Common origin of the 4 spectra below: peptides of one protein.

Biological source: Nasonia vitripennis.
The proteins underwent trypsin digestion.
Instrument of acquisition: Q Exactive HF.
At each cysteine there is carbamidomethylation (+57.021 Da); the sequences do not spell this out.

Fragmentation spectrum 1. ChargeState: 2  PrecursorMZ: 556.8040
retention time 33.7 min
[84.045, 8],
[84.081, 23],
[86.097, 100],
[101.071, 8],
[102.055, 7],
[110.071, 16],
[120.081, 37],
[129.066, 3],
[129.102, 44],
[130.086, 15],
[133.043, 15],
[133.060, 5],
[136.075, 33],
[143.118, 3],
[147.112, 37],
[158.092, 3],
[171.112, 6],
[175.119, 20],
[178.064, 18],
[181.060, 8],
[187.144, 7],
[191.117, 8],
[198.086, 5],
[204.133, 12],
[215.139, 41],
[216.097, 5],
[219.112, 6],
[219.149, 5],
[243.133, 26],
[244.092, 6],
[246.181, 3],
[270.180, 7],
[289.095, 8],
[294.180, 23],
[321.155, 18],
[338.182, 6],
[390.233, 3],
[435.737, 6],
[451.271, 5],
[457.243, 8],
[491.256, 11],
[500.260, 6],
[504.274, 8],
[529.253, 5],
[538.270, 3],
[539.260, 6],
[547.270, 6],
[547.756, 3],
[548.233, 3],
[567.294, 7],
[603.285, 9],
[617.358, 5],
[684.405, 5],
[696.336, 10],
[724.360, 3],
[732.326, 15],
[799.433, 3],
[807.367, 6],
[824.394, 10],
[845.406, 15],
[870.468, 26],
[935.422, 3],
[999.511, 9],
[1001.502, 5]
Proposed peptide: IEADKVYFK
Posterior probability: 99%
Peak assignments:
ion	m/z
imm E-H2O	84.045
imm K-NH3	84.081
imm L/I	86.097
imm E	102.055
imm F	120.081
y1-H2O	129.102
y1-NH3	130.086
imm Y	136.075
y1	147.112
a2	215.139
b2	243.133
y2	294.180
y7(2+)	435.737
y3	457.243
y8-H2O(2+)	491.256
y8(2+)	500.260
y5	684.405
y6	799.433
y7	870.468
y8	999.511
Probable second peptide in the scan: LGVIEDAQNR/2 at m/z 557.80, with b2 171.112, y1 175.119, b3 270.180, y5 603.285, y6 732.326, y7 845.406, y9 1001.502

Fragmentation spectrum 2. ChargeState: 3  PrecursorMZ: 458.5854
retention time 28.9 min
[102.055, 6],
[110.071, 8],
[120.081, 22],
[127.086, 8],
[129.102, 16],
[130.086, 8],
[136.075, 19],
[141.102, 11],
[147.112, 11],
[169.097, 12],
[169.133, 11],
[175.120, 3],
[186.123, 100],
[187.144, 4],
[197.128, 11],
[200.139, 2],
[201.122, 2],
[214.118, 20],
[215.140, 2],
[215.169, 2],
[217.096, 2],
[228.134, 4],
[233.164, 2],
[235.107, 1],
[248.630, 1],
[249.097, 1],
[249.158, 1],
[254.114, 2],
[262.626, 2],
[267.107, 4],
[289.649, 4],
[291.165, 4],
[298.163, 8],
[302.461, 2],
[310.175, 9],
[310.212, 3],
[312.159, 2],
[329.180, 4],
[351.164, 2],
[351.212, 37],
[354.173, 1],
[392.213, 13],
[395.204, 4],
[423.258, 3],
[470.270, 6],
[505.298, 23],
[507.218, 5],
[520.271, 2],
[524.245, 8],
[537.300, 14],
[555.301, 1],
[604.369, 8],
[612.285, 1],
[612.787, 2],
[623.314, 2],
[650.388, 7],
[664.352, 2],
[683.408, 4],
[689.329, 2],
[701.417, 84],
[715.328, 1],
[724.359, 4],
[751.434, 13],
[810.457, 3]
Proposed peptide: KEHEVTINLYK
Posterior probability: 99%
Peak assignments:
ion	m/z
imm E	102.055
imm H	110.071
y1-H2O	129.102
y1-NH3	130.086
imm Y	136.075
y1	147.112
b4-NH3(2+)	254.114
b4(2+)	262.626
y2	310.175
b5(2+)	312.159
TIN internal	329.180
b6-NH3(2+)	354.173
b3	395.204
y3	423.258
b4-NH3	507.218
y4-NH3	520.271
b4	524.245
y4	537.300
b5	623.314
y5	650.388
b6	724.359
y6	751.434

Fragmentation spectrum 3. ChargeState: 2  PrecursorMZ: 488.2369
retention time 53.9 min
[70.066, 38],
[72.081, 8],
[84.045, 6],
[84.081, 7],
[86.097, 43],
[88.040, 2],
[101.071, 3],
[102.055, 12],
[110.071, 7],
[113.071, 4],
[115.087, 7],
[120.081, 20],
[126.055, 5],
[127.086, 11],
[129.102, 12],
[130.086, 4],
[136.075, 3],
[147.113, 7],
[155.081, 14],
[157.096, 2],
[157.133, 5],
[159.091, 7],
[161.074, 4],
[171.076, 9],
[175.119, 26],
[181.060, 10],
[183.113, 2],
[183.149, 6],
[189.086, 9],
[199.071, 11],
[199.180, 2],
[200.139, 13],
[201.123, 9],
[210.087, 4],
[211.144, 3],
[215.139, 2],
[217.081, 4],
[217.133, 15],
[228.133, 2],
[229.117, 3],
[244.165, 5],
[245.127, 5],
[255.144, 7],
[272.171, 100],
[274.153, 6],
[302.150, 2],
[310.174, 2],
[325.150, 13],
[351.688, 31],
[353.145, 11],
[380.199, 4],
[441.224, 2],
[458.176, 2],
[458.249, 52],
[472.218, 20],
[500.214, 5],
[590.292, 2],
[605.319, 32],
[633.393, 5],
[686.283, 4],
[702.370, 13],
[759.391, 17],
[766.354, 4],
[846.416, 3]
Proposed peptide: ESGPFWPR
Posterior probability: 99%
Peak assignments:
ion	m/z
imm P	70.066
imm E-H2O	84.045
a1	102.055
imm F	120.081
GP-CO internal	127.086
GP internal	155.081
imm W	159.091
y1	175.119
a2	189.086
b2-H2O	199.071
b2	217.081
PF-CO internal	217.133
PF internal	245.127
y2-NH3	255.144
y2	272.171
GPF internal	302.150
y5(2+)	351.688
b4-H2O	353.145
y6(2+)	380.199
y3-NH3	441.224
y3	458.249
b5-H2O	500.214
y4	605.319
y5	702.370
y6	759.391
y7	846.416

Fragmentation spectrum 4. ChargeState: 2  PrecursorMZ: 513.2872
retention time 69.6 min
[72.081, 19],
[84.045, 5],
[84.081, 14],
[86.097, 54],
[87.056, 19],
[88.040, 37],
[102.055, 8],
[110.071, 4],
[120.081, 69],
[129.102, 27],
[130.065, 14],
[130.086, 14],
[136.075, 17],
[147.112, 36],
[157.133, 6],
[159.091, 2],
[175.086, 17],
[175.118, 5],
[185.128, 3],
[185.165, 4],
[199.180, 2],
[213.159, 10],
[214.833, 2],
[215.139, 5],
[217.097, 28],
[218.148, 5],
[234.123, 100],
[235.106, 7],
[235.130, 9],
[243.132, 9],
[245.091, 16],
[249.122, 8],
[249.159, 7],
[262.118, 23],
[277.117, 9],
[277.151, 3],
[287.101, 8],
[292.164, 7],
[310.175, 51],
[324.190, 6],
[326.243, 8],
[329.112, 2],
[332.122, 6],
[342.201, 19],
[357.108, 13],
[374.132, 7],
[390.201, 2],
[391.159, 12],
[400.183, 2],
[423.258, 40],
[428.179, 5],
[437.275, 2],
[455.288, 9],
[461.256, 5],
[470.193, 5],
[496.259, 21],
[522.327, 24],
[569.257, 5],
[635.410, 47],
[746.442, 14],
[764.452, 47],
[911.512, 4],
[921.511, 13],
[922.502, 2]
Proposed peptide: NFELVLYK
Posterior probability: 99%
Peak assignments:
ion	m/z
imm V	72.081
imm E-H2O	84.045
imm K-NH3	84.081
imm L/I	86.097
a1	87.056
imm E	102.055
imm F	120.081
y1-H2O	129.102
y1-NH3	130.086
imm Y	136.075
y1	147.112
LV-CO internal	185.165
LV internal	213.159
EL-CO internal	215.139
a2	234.123
EL internal	243.132
b2-NH3	245.091
FE-CO internal	249.122
b2	262.118
FE internal	277.117
y2-H2O	292.164
y2	310.175
ELV-H2O internal	324.190
LVL internal	326.243
ELV internal	342.201
b3-NH3	374.132
FEL internal	390.201
b3	391.159
y3	423.258
ELVL internal	455.288
y4	522.327
y5	635.410
y6-H2O	746.442
y6	764.452
y7	911.512

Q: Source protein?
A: CS domain-containing protein (100114871, A0A7M7QHC0).

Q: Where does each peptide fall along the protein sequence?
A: IEADKVYFK (38-46), KEHEVTINLYK (54-64), NFELVLYK (79-86), ESGPFWPR (88-95).

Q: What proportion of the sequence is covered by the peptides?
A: Coverage = 36/179 residues = 20%.